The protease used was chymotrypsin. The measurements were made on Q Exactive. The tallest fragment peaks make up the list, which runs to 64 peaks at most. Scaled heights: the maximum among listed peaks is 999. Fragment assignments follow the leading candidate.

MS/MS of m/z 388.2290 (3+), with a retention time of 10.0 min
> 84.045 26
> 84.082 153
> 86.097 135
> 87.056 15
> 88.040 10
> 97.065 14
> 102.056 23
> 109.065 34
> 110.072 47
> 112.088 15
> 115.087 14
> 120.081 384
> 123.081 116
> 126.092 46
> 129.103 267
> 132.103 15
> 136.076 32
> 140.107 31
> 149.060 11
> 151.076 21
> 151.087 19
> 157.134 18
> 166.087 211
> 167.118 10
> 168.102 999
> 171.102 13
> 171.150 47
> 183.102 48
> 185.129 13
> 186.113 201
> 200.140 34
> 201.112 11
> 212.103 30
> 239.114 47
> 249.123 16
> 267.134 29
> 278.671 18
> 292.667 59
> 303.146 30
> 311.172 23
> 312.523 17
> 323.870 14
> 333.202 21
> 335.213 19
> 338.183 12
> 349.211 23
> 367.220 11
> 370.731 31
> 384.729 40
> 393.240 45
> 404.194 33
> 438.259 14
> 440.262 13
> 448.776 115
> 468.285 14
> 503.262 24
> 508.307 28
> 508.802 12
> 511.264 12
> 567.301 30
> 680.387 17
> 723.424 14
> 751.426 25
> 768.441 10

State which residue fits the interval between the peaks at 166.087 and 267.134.
The distance between the peaks is 101.047, which fits the residue mass of threonine (T), 101.048.

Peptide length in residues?
It contains 10 residues.

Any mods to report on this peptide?
No, none.

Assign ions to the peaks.
166.087: y1; 267.134: y2; 292.667: b5++; 349.211: b6++; 768.441: b7; 384.729: b7++; 448.776: b8++; 249.123: y2-H2O; 367.220: b3-NH3; 438.259: b4-NH3; 567.301: b5-NH3; 680.387: b6-NH3; 751.426: b7-NH3; 440.262: b8-NH3++; 84.045: immonium E-H2O; 84.082: immonium K-NH3; 86.097: immonium L/I; 102.056: immonium E; 112.088: immonium R-NH3; 120.081: immonium F

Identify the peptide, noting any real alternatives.
RARAEIAKTF [near certain]

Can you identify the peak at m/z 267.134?
Ion y2 is the peak at m/z 267.134: the last 2 residues (TF), charge 1+.

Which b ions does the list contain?
b5, b6, b7 and b8.

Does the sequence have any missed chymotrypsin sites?
No site was missed.